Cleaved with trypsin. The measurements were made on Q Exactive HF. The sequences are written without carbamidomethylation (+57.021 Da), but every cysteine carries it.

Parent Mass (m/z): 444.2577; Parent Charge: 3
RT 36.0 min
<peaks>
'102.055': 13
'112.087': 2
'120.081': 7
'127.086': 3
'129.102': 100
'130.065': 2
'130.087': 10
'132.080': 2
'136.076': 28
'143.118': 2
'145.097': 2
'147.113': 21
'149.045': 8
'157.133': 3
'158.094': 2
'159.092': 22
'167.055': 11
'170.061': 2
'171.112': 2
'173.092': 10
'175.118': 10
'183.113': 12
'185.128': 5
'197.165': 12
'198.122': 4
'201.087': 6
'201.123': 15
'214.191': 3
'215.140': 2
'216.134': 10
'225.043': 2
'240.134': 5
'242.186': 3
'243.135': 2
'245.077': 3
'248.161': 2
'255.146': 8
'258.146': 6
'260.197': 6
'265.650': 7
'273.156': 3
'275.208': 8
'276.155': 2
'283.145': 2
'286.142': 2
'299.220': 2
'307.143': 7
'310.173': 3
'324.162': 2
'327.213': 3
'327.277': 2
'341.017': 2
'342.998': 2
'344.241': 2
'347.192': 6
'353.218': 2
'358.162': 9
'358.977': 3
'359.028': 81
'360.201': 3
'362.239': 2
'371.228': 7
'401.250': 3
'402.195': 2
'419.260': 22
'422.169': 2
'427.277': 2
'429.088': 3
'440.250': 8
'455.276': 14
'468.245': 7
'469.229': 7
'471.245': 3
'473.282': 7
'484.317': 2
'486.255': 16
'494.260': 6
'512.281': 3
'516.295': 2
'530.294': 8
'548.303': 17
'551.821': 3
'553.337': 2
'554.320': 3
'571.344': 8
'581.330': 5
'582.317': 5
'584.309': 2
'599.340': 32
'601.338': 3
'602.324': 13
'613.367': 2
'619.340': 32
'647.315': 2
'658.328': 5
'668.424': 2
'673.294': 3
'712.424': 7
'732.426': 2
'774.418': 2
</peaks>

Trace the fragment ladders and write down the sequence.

The neutral mass of the precursor (m/z 444.2577, 3+) is 1329.751 Da.

Start at 19.018 (water plus a proton) and follow the y series from the C-terminus:
y1 147.113: +128.095 = K
y2 275.208: +128.095 = K
y3 362.239: +87.031 = S
y4 419.260: +57.021 = G
y5 548.303: +129.043 = E
y6 619.340: +71.037 = A
y7 732.426: +113.086 = L/I
Beyond the last y ion, up to the whole peptide (MH+): 598.33 = unidentified residues

b series read N-terminus first; origin at a proton (1.007):
b2 242.186: +241.179 = a mass that would fit K + L/I
b3 371.228: +129.042 = E
b4 486.255: +115.027 = D
b5 599.340: +113.085 = L/I
b6 712.424: +113.084 = L/I

Sequence with mass gaps: {241.179}EDLLAEGSKK. Mass does not tell L from I, so L stands for either.

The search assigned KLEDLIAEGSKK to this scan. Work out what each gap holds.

- KL: calculated 241.179, observed 241.179
Whole peptide: calculated 1329.750 Da, measured 1329.751.

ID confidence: 99%
Annotation:
- imm E, 102.055
- y1-H2O, 129.102
- y1-NH3, 130.087
- y1, 147.113
- a2, 214.191
- b2, 242.186
- int. GSK-H2O, 255.146
- y5-H2O 2+, 265.650
- int. GSK, 273.156
- y2, 275.208
- y6 2+, 310.173
- b3-H2O, 353.218
- int. LED, 358.162
- y3, 362.239
- b3, 371.228
- y4-H2O, 401.250
- int. EGSK, 402.195
- y4, 419.260
- b4-H2O, 468.245
- b4-NH3, 469.229
- int. LEDL, 471.245
- b4, 486.255
- y5-H2O, 530.294
- y5, 548.303
- a5, 571.344
- b5-H2O, 581.330
- b5-NH3, 582.317
- b5, 599.340
- y6, 619.340
- b6, 712.424
- y7, 732.426